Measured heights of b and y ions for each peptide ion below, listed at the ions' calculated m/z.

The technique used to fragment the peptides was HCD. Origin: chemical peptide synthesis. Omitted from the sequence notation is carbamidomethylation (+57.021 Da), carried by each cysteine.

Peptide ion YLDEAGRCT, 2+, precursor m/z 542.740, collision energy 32
• [277.155,10] (b(2))
• [280.096,3] (y(2))
• [392.182,7] (b(3))
• [436.197,1] (y(3))
• [493.219,15] (y(4))
• [564.256,25] (y(5))
• [693.298,26] (y(6))
• [808.325,100] (y(7))
• [921.409,18] (y(8))

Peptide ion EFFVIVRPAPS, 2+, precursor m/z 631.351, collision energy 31
• [203.103,29] (y(2))
• [277.118,44] (b(2))
• [370.227,2] (y(7)++)
• [371.193,8] (y(4))
• [424.187,26] (b(3))
• [523.255,8] (b(4))
• [527.294,23] (y(5))
• [626.362,63] (y(6))
• [739.446,100] (y(7))
• [838.515,53] (y(8))
• [891.509,8] (b(7))
• [985.583,41] (y(9))
• [1059.599,8] (b(9))

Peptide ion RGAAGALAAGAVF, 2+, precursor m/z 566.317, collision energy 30
• [166.086,12] (y(1))
• [265.155,21] (y(2))
• [299.177,5] (b(7)++)
• [334.696,25] (b(8)++)
• [370.214,46] (b(9)++)
• [398.725,100] (b(10)++)
• [434.243,15] (b(11)++)
• [484.263,3] (b(6))
• [597.347,8] (b(7))
• [668.384,14] (b(8))
• [739.421,7] (b(9))
• [796.442,26] (b(10))
• [867.480,80] (b(11))
• [966.548,7] (b(12))

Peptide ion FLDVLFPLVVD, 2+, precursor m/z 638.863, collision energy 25
• [134.045,8] (y(1))
• [233.113,100] (y(2))
• [261.160,56] (b(2))
• [332.182,8] (y(3))
• [376.187,22] (b(3))
• [475.255,30] (b(4))
• [542.318,84] (y(5))
• [588.339,42] (b(5))
• [689.387,30] (y(6))
• [735.408,59] (b(6))
• [832.460,18] (b(7))
• [945.544,60] (b(8))
• [1044.613,58] (b(9))

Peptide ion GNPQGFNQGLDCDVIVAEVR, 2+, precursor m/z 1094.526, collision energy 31
• [172.072,9] (b(2))
• [175.119,28] (y(1))
• [269.124,9] (b(3))
• [274.187,59] (y(2))
• [397.183,5] (b(4))
• [403.230,33] (y(3))
• [454.204,6] (b(5))
• [474.267,84] (y(4))
• [573.336,69] (y(5))
• [601.273,20] (b(6))
• [686.420,46] (y(6))
• [715.316,8] (b(7))
• [737.372,2] (y(13)++)
• [785.488,38] (y(7))
• [794.393,1] (y(14)++)
• [843.374,11] (b(8))
• [900.515,13] (y(8))
• [960.468,2] (y(17)++)
• [1008.994,98] (y(18)++)
• [1013.480,4] (b(10))
• [1060.546,48] (y(9))
• [1175.573,58] (y(10))
• [1288.657,22] (y(11))
• [1345.678,100] (y(12))
• [1473.737,22] (y(13))
• [1502.633,2] (b(14))
• [1587.780,45] (y(14))
• [1615.717,1] (b(15))
• [1734.848,12] (y(15))
• [1791.869,38] (y(16))
• [1919.928,3] (y(17))

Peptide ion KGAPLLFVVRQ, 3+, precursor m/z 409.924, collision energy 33
• [147.076,8] (y(1))
• [186.124,1] (b(2))
• [251.161,4] (y(4)++)
• [257.161,27] (b(3))
• [303.178,16] (y(2))
• [324.695,4] (y(5)++)
• [354.214,20] (b(4))
• [402.246,100] (y(3))
• [467.298,98] (b(5))
• [501.314,98] (y(4))
• [580.382,52] (b(6))
• [648.383,84] (y(5))
• [727.450,10] (b(7))
• [761.467,7] (y(6))

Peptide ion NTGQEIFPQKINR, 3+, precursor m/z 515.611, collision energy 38
• [175.119,14] (y(1))
• [216.098,15] (b(2))
• [265.674,2] (y(4)++)
• [273.119,2] (b(3))
• [289.162,7] (y(2))
• [329.703,1] (y(5)++)
• [378.230,42] (y(6)++)
• [402.246,15] (y(3))
• [451.764,17] (y(7)++)
• [508.306,1] (y(8)++)
• [530.341,21] (y(4))
• [572.827,5] (y(9)++)
• [628.835,2] (b(11)++)
• [658.399,17] (y(5))
• [665.367,2] (y(11)++)
• [755.452,100] (y(6))
• [902.521,37] (y(7))
• [1015.605,11] (y(8))
• [1144.647,9] (y(9))

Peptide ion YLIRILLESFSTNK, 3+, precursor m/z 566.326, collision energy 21
• [147.113,1] (y(1))
• [261.156,3] (y(2))
• [277.155,22] (b(2))
• [298.656,5] (y(5)++)
• [330.216,3] (b(5)++)
• [342.172,9] (y(6)++)
• [362.203,5] (y(3))
• [386.758,27] (b(6)++)
• [406.693,7] (y(7)++)
• [443.300,17] (b(7)++)
• [449.235,27] (y(4))
• [463.235,9] (y(8)++)
• [507.821,23] (b(8)++)
• [546.340,3] (b(4))
• [551.337,12] (b(9)++)
• [596.304,22] (y(5))
• [624.871,2] (b(10)++)
• [654.370,8] (y(11)++)
• [659.424,11] (b(5))
• [668.387,2] (b(11)++)
• [683.336,44] (y(6))
• [710.912,100] (y(12)++)
• [767.454,17] (y(13)++)
• [772.508,29] (b(6))
• [812.378,39] (y(7))
• [885.592,17] (b(7))
• [925.463,17] (y(8))
• [1014.635,13] (b(8))
• [1101.667,6] (b(9))

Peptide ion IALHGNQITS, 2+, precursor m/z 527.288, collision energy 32
• [106.050,11] (y(1))
• [185.128,9] (b(2))
• [207.098,45] (y(2))
• [303.672,1] (b(6)++)
• [367.701,18] (b(7)++)
• [424.243,2] (b(8)++)
• [435.271,10] (b(4))
• [474.767,14] (b(9)++)
• [492.293,4] (b(5))
• [606.336,12] (b(6))
• [734.394,100] (b(7))
• [847.478,27] (b(8))

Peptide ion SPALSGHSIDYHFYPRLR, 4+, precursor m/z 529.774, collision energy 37
• [175.119,37] (y(1))
• [185.092,32] (b(2))
• [256.129,18] (b(3))
• [325.666,6] (b(7)++)
• [426.248,11] (y(6)++)
• [483.238,6] (b(10)++)
• [494.777,18] (y(7)++)
• [535.276,36] (y(12)+++)
• [541.357,11] (y(4))
• [554.283,11] (y(13)+++)
• [576.309,89] (y(8)++)
• [583.294,41] (y(14)+++)
• [620.988,11] (y(15)+++)
• [633.823,44] (y(9)++)
• [644.667,21] (y(16)+++)
• [690.365,33] (y(10)++)
• [704.420,5] (y(5))
• [733.881,100] (y(11)++)
• [802.410,13] (y(12)++)
• [830.921,18] (y(13)++)
• [851.489,10] (y(6))
• [874.437,58] (y(14)++)
• [1151.611,8] (y(8))